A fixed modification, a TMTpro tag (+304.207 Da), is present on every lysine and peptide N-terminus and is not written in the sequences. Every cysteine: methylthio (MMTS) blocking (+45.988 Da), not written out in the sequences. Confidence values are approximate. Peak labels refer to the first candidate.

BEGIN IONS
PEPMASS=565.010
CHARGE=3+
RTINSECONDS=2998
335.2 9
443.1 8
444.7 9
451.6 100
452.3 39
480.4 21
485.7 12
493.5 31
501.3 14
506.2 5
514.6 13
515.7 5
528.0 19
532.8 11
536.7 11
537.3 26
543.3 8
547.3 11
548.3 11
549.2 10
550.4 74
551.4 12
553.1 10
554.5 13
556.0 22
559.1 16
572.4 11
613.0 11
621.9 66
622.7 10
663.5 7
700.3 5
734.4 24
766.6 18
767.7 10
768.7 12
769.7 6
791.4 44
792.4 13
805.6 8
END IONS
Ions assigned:
550.4 → y2 +VK
805.6 → y5 +PSA
451.6 → y6 2+ +P
480.4 → y7 2+ +G
663.5 → b4
734.4 → b5 +A
791.4 → b6 +G
444.7 → b7 2+ +P
493.5 → b8 2+ +P
537.3 → b9 2+ +S
572.4 → b10 2+ +A
621.9 → b11 2+ +V
528.0 → b9-H2O 2+
613.0 → b11-H2O 2+
559.1 → precursor-H2O 3+
551.4 → y2 M+1
792.4 → b6 M+1
Shortlist: {"SLGTAGPPSAVK": 0.99}
PTMs: only the fixed ones
Intensity explained: 64%
Backbone bonds with an ion: 8 of 11
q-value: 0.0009
Protein: G protein-regulated inducer of neurite outgrowth 1 (GPRIN1, Q7Z2K8)
Taxon: Homo sapiens
Neutral mass: 1692.008 Da

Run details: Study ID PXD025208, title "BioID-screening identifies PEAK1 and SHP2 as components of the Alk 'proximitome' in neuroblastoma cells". The specimen is from Homo sapiens. Sample conditions: strain: neuroblastoma cell line expressing inducible ALK-BirA*; material: cells; extract: streptavidin pull-down of biotinylated proteins. The peptides come from proteins digested with trypsin. The spectra come from Orbitrap Fusion Lumos, and fragmentation was by CID. Fragment tolerance: 0.5 m/z.